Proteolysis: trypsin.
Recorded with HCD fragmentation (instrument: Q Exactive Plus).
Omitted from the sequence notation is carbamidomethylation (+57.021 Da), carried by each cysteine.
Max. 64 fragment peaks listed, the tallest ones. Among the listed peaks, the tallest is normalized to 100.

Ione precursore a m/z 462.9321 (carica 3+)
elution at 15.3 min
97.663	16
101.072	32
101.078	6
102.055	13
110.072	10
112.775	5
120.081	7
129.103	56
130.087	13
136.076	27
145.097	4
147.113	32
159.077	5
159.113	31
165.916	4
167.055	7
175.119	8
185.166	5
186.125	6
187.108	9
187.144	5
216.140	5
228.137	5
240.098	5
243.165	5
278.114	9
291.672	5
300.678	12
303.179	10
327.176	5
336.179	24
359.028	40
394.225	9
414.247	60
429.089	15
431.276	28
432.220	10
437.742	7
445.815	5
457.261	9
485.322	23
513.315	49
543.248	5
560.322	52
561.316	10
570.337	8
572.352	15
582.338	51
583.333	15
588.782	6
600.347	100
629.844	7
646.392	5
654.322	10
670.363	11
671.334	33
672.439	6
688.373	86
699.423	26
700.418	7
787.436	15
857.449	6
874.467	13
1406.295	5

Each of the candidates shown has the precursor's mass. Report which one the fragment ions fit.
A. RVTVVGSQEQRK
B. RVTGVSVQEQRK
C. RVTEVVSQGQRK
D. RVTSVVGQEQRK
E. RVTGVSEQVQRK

Choice B (RVTGVSVQEQRK). Match counts for b and y ions: 7 for A, 14 for B, 3 for C, 7 for D and 12 for E.

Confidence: 99%
Peaks accounted for: y1 = 147.11 | y3 = 431.28 | y3(2+) = 216.14 | y4 = 560.32 | y5 = 688.37 | y6 = 787.44 | y6(2+) = 394.23 | y7 = 874.47 | y7(2+) = 437.74 | b4 = 414.25 | b5 = 513.32 | b6 = 600.35 | b6(2+) = 300.68 | b7 = 699.42 | y1-H2O = 129.10 | y1-NH3 = 130.09 | y5-H2O = 670.36 | y5-NH3(2+) = 336.18 | y7-NH3 = 857.45 | b6-H2O = 582.34 | b6-H2O(2+) = 291.67 | a5 = 485.32 | a6 = 572.35 | p-NH3(3+) = 457.26 | internal-TG = 159.08 | internal-VS-CO = 159.11 | internal-VS = 187.11 | internal-VQ = 228.14 | Imm-Q = 101.07 | Imm-E = 102.06